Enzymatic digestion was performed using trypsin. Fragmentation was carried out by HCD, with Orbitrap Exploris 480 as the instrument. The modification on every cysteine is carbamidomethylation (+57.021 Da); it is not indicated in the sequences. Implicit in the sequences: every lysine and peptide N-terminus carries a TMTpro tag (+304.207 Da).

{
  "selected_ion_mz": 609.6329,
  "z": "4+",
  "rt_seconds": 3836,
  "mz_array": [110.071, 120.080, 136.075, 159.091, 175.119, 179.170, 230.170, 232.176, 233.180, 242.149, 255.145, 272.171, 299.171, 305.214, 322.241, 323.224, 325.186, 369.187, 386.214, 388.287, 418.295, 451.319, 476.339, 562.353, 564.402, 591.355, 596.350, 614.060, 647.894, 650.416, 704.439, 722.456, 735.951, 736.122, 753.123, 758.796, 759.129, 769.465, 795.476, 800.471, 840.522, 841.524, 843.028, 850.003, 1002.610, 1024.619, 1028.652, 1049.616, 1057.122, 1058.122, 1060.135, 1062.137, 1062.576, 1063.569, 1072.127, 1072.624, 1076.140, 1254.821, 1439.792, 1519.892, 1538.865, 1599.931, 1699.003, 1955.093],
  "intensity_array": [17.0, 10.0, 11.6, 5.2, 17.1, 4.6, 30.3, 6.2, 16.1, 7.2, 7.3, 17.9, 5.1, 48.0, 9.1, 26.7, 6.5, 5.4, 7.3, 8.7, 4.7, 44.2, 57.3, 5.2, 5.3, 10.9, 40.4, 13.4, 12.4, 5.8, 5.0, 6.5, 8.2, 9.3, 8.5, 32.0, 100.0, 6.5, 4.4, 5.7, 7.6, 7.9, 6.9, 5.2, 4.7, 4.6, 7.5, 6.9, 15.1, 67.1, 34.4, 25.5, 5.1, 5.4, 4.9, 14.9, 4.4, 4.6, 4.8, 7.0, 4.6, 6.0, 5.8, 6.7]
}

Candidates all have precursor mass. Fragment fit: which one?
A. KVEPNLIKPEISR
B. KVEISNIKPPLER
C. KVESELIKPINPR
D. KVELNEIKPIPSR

Result: C, KVESELIKPINPR.

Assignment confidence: confident, 99%
Peak annotations: y1 175.119, y2-NH3 255.145, y2 272.171, intact tag 305.214, y3-NH3 369.187, y3 386.214, b5++ 591.355, y5 596.350, b8+++ 614.060, b6++ 647.894, b7++ 704.439, y10++ 735.951, y11++ 800.471, y12++ 850.003, y6 1028.652, y8 1254.821, y11 1599.931, y12 1699.003